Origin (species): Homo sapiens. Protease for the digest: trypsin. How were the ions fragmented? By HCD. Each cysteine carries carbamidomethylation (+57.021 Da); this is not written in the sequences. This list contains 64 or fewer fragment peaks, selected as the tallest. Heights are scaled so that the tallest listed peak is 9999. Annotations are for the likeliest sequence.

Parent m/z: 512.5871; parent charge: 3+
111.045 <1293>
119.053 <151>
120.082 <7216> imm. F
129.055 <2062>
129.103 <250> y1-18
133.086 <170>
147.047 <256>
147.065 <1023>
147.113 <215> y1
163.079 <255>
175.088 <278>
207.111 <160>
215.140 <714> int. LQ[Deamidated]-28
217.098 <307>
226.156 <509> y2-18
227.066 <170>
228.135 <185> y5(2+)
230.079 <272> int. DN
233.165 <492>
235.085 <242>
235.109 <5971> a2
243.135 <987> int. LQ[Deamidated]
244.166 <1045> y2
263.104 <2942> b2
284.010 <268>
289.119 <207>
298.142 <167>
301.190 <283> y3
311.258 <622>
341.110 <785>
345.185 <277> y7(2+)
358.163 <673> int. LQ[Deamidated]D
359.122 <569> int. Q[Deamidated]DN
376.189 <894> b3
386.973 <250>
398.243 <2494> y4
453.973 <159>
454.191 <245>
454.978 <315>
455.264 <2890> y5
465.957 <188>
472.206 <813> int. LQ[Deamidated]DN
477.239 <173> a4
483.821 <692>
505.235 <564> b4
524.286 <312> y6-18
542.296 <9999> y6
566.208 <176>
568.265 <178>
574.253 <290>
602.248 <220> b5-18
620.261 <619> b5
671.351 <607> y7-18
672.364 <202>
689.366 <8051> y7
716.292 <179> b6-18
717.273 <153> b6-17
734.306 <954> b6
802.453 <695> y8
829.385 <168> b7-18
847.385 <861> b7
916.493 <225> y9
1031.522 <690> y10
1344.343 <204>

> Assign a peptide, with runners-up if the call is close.
1) DFLQ[Deamidated]DNLFSGPGPK: 99%

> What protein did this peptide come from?
Uncharacterized protein C1orf94 (C1orf94, Q6P1W5), residues 268 to 281.